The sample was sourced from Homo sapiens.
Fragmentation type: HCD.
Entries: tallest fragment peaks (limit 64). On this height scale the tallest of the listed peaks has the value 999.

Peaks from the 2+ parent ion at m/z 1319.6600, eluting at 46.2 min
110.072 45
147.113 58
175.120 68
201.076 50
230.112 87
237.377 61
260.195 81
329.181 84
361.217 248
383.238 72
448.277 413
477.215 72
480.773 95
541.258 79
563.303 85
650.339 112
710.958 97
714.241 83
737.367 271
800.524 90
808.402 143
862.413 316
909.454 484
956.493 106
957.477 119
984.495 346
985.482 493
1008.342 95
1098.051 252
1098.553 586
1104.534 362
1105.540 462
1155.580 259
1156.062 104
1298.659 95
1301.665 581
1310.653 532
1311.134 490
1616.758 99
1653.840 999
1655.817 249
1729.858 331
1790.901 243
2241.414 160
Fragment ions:
m/z 110.072: immonium H
m/z 147.113: y1
m/z 230.112: b3
m/z 260.195: y2
m/z 329.181: b4
m/z 448.277: y4
m/z 563.303: y5
m/z 650.339: y6
m/z 737.367: y7
m/z 808.402: y8
m/z 909.454: y9
m/z 957.477: a10
m/z 985.482: b10
m/z 1098.051: y21(2+)
m/z 1098.553: y21(2+) M+1
m/z 1155.580: y22(2+)
m/z 1298.659: y12
m/z 1310.653: precursor-H2O(2+)
m/z 1311.134: precursor-NH3(2+)
m/z 1616.758: b16
m/z 1653.840: y16
m/z 1729.858: b17
m/z 1790.901: y17
Interpretation: SAAVN(+0.98)GLSFHPSGNYLITASSDSTLK
Confidence: almost certain, 99%
PTMs: deamidation on N5; Mass error: +5.0 ppm; Bond coverage: 15 of 25; Taxon: Homo sapiens; Precursor neutral mass: 2637.305 Da